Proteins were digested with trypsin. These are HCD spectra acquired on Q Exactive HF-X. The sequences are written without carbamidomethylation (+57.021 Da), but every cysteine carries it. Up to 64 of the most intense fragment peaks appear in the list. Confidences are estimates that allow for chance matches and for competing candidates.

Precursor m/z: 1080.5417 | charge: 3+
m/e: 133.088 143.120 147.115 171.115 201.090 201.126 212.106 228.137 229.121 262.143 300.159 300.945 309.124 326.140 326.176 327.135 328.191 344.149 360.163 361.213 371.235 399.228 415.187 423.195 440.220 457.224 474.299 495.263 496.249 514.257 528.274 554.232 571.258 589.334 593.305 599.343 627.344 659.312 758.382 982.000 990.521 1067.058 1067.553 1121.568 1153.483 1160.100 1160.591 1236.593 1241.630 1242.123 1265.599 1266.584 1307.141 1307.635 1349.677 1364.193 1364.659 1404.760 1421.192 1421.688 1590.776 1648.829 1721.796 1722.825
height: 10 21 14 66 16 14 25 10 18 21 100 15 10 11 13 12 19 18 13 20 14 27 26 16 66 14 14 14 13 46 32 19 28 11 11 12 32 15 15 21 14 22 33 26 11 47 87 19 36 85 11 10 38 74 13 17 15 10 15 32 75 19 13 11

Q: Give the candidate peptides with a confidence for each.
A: VAEVDIMYGEGISQVGELLDMGSEKDIVDK
Probability: 99%

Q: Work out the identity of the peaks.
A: 147.115 y1 +K, 262.143 y2 +D, 361.213 y3 +V, 474.299 y4 +I, 990.521 y9, 1121.568 y10 +M, 1236.593 y11 +D, 1349.677 y12 +L, 1648.829 y15 +GEL, 982.000 y18(2+) +SQV, 1067.058 y20(2+) +GI, 1241.630 y23(2+) +YGE, 1307.141 y24(2+) +M, 1421.192 y26(2+) +DI, 171.115 b2 +VA, 300.159 b3 +E, 399.228 b4 +V, 514.257 b5 +D, 627.344 b6 +I, 758.382 b7 +M, 1364.659 b13, 496.249 b5-18, 143.120 a2, 371.235 a4, 326.140 internal EVD-18, 328.191 internal VDI, 344.149 internal EVD, 360.163 internal DIM, 415.187 internal AEVD, 1067.553 y20(2+) isotope, 1242.123 y23(2+) isotope, 1307.635 y24(2+) isotope, 1421.688 y26(2+) isotope

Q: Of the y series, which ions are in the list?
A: y1, y2, y3, y4, y9, y10, y11, y12, y15, y18, y20, y23, y24 and y26.

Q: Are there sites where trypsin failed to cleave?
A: 1 missed: after K25.